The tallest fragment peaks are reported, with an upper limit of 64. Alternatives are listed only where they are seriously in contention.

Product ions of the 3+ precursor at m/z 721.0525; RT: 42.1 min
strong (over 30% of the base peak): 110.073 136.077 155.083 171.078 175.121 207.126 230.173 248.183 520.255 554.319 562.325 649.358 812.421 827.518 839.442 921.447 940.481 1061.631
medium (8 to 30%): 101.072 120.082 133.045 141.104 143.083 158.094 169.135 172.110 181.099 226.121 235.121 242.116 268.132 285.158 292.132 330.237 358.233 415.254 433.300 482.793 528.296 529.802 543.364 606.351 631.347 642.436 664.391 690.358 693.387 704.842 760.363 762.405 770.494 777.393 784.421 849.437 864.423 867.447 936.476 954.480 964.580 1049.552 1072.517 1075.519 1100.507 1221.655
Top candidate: [TMT6plex]-QGFSYQC[Carbamidomethyl]PHGQVVVAVR (99%)
Theoretical neutral mass: 2160.1101 Da | Error: +11.8 ppm | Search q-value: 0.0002 | From protein: Dermatopontin (Dpt, Q9QZZ6) | Neutral mass: 2160.136 Da | Stretches of unproven order: V13-V16
Peak annotations: y1 +R = 175.121, y5 = 543.364, y6 +V = 642.436, y7 +Q = 770.494, y8 +G = 827.518, y9 +H = 964.580, y9^2+ = 482.793, y10 +P = 1061.631, y11 +C[Carbamidomethyl] = 1221.655, b1 +[TMT6plex]-Q = 358.233, b2 +G = 415.254, b3 +F = 562.325, b4 +S = 649.358, b5 +Y = 812.421, b6 +Q = 940.481, b7 +C[Carbamidomethyl] = 1100.507, b11^2+ = 760.363, y1-17 = 158.094, b4-18 = 631.347, a1 = 330.237, a7 = 1072.517, int(PH-28) = 207.126, int(PH) = 235.121, int(GQV) = 285.158, int(YQ) = 292.132, Q immonium = 101.072, H immonium = 110.073, F immonium = 120.082, C(cam) immonium = 133.045, Y immonium = 136.077, tag ion = 230.173

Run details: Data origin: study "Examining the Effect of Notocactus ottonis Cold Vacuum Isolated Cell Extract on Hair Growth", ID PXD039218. Skin proteins extracted, FASP trypsin digestion, TMT 10-plex labelling, basic pH reversed-phase stage-tip fractionation into 12 fractions, LC-MS/MS on Q Exactive. Sample conditions: organism: Mus musculus; material: skin; treatment: vehicle (propylene glycol, ethanol, water); time: 1 week; fraction: 4. Digested with trypsin. Mass spectrometer: Q Exactive. Fragmentation method: HCD.